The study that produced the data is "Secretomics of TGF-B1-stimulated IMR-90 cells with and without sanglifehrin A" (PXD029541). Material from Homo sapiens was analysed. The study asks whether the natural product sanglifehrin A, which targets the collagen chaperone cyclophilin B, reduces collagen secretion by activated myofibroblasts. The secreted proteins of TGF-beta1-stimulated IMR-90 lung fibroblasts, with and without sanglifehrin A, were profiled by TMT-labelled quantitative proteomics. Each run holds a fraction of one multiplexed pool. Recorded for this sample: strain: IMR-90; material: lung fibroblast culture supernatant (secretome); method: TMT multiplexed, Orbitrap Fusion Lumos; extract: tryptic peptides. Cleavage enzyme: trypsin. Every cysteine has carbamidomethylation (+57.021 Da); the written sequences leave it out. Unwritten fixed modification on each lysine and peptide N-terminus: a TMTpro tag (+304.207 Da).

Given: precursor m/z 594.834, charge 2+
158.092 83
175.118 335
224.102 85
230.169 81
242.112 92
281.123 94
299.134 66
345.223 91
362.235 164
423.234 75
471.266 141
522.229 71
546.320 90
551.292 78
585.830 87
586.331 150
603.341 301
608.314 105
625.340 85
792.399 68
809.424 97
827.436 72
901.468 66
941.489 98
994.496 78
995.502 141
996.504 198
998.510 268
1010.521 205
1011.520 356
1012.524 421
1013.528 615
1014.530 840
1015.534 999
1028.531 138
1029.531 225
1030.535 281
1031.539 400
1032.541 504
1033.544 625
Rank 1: GPSGP(+15.99)QGIR, 70%
Peaks accounted for:
158.092,y1-NH3
175.118,y1
345.223,y3
362.235,b1
546.320,b3
585.830,precursor-H2O 2+
586.331,y5
603.341,b4
809.424,y8-H2O
827.436,y8
901.468,b7